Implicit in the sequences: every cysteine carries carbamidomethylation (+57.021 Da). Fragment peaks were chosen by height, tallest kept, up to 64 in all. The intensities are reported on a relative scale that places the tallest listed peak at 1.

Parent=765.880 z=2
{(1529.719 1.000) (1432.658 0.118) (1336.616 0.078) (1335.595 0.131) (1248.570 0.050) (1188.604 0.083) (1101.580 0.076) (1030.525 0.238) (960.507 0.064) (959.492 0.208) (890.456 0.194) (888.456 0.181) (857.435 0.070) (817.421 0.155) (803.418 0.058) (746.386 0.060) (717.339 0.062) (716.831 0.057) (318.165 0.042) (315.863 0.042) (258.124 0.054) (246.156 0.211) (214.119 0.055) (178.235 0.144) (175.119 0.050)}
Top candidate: AAAESAAAAAASEAAAAR
Estimated probability: 0.99
Also possible: nothing close
Mods: none | Share of listed intensity explained: 38% | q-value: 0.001 | Taxon: Trichoplusia ni | Measured neutral mass: 1529.745 Da | Stretches of unproven order: A11-A16
Fragment matches:
1030.525 y12
246.156 y2
959.492 y11
888.456 y10
817.421 y9
1188.604 y14
1101.580 y13
746.386 y8
214.119 b3
175.119 y1

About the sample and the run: Organisms in this study: Spodoptera frugiperda and Trichoplusia ni. The sample: strain: High Five; material: cells; extract: tryptic peptides, high pH reversed-phase prefractionated; method: MaxQuant Andromeda peak list, HCD FTMS. The peptides come from proteins digested with trypsin. Note that fragments of known charge are reported as if singly charged.